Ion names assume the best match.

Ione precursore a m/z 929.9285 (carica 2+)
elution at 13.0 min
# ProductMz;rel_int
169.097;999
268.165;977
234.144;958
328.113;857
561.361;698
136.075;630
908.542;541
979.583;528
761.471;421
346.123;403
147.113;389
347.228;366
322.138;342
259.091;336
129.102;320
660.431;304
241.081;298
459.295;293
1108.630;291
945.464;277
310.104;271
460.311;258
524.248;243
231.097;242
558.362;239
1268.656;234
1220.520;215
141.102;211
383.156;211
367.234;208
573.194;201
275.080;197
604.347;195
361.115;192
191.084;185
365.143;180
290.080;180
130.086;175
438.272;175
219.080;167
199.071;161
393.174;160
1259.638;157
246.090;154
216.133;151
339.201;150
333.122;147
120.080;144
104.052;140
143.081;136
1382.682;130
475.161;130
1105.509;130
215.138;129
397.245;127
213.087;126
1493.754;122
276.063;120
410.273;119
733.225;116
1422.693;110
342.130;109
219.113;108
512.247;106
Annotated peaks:
immonium M 104.052
immonium F 120.080
y1-H2O 129.102
y1-NH3 130.086
y1 147.113
internal SM-CO 191.084
internal TL 215.138
y2-H2O 216.133
internal SM 219.080
internal AF 219.113
a2 231.097
y2 234.144
b2-H2O 241.081
internal MN 246.090
b2 259.091
internal NC(+57.02) 275.080
internal C(+57.02)E 290.080
b3-H2O 328.113
internal SMN 333.122
b3 346.123
y3 347.228
internal C(+57.02)EA 361.115
y4 460.311
internal NC(+57.02)EA 475.161
y5 561.361
b5-H2O 573.194
y6 660.431
b6-H2O 733.225
y7 761.471
y8 908.542
y9 979.583
y10 1108.630
y11 1268.656
y12 1382.682
Interpretation: EESMNC(+57.02)EAFTVTLISK
Estimated probability: 0.99
Competing matches: none close
Mods: carbamidomethylation on C6
Monoisotopic mass: 1857.8489 Da
Explained intensity: 57%
Bonds covered: 14 of 15
Observed mass: 1857.842 Da

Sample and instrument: Proteins were cut into peptides with trypsin. MS instrument: Orbitrap Fusion Lumos.